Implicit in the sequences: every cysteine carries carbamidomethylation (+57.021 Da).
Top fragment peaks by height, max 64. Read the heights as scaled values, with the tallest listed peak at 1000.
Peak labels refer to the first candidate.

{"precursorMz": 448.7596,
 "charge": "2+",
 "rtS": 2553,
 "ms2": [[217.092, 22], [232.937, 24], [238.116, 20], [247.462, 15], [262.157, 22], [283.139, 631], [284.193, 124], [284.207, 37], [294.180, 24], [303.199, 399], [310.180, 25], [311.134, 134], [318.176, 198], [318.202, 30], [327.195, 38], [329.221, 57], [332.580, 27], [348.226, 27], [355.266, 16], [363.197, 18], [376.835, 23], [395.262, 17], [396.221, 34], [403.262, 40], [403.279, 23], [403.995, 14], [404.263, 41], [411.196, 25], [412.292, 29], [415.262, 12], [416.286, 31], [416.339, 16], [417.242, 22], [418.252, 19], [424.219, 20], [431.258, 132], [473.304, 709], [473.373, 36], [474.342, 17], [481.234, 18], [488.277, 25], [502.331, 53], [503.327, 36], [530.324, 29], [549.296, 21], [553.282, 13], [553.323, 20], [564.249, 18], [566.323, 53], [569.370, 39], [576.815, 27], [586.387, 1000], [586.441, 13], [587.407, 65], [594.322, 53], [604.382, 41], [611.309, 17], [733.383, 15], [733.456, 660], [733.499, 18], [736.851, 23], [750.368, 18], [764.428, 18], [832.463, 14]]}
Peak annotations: 303.199 -> y3, 416.286 -> y4, 473.304 -> y5, 586.387 -> y6, 733.456 -> y7, 311.134 -> b2, 424.219 -> b3, 481.234 -> b4, 594.322 -> b5, 283.139 -> a2, 396.221 -> a3, 284.193 -> int(IGI), 318.176 -> int(FIG)
Likeliest peptide: YFIGIVGK - 0.99
Precursor mass error: -13.5 ppm
Intensity explained: 74%
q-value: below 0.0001
Measured neutral mass: 895.505 Da
Order not fixed by the main ion series: V6-K8

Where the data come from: Protease for the digest: trypsin.